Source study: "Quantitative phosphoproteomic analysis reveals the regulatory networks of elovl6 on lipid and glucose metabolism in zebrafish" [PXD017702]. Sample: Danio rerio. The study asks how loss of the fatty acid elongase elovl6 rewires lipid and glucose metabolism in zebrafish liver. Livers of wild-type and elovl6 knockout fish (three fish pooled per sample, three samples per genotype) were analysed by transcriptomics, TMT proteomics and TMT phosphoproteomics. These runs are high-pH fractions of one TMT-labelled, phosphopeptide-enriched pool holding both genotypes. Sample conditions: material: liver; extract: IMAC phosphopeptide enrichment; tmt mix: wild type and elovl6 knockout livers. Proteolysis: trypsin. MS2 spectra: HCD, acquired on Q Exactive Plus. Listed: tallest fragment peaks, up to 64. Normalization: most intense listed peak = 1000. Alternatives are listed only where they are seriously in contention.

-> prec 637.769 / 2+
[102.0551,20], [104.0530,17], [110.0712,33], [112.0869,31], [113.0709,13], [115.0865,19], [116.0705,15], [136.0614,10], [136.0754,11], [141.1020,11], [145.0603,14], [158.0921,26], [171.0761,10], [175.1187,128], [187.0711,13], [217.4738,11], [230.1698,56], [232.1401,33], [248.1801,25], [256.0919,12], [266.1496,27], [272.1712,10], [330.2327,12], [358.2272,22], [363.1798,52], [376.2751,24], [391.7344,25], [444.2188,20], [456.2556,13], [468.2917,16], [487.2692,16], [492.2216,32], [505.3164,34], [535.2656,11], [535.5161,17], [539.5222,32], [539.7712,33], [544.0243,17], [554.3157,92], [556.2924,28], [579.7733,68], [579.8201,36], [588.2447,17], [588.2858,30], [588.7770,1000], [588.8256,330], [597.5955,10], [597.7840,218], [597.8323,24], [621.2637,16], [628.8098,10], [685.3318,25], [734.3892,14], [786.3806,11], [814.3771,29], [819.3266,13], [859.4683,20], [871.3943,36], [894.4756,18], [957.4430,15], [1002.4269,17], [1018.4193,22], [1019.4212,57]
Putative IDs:
* (+229.16)-QES(+79.97)EEGMR (prob. 99%)
Modifications: a TMT 6/10/11-plex tag on the N-terminus and phosphorylation on S3; Chemical formula: C44[13C]4H81N13[15N]O22PS; Theoretical neutral mass: 1273.5213 Da; Species: Danio rerio; Measured neutral mass: 1273.523 Da
Explained peaks:
[102.0551,20] (E immonium), [104.0530,17] (M immonium), [110.0712,33] (unknown), [112.0869,31] (R-NH3 immonium), [113.0709,13] (unknown), [115.0865,19] (unknown), [116.0705,15] (unknown), [136.0614,10] (unknown), [136.0754,11] (unknown), [141.1020,11] (unknown), [145.0603,14] (unknown), [158.0921,26] (y1-NH3), [171.0761,10] (unknown), [175.1187,128] (y1), [187.0711,13] (internal-EG), [217.4738,11] (unknown), [230.1698,56] (intact tag), [232.1401,33] (unknown), [248.1801,25] (unknown), [256.0919,12] (unknown), [266.1496,27] (unknown), [272.1712,10] (unknown), [330.2327,12] (a1), [358.2272,22] (b1), [363.1798,52] (y3), [376.2751,24] (unknown), [391.7344,25] (unknown), [444.2188,20] (unknown), [456.2556,13] (unknown), [468.2917,16] (unknown), [487.2692,16] (b2), [492.2216,32] (y4), [505.3164,34] (unknown), [535.2656,11] (unknown), [535.5161,17] (unknown), [539.5222,32] (unknown), [539.7712,33] (unknown), [544.0243,17] (unknown), [554.3157,92] (unknown), [556.2924,28] (b3-H3PO4), [579.7733,68] (unknown), [579.8201,36] (unknown), [588.2447,17] (unknown), [588.2858,30] (unknown), [588.7770,1000] (prec-H3PO4++), [588.8256,330] (unknown), [597.5955,10] (unknown), [597.7840,218] (unknown), [597.8323,24] (unknown), [621.2637,16] (y5), [628.8098,10] (unknown), [685.3318,25] (b4-H3PO4), [734.3892,14] (unknown), [786.3806,11] (unknown), [814.3771,29] (b5-H3PO4), [819.3266,13] (y7-H3PO4), [859.4683,20] (unknown), [871.3943,36] (b6-H3PO4), [894.4756,18] (unknown), [957.4430,15] (unknown), [1002.4269,17] (b7-H3PO4), [1018.4193,22] (unknown), [1019.4212,57] (unknown)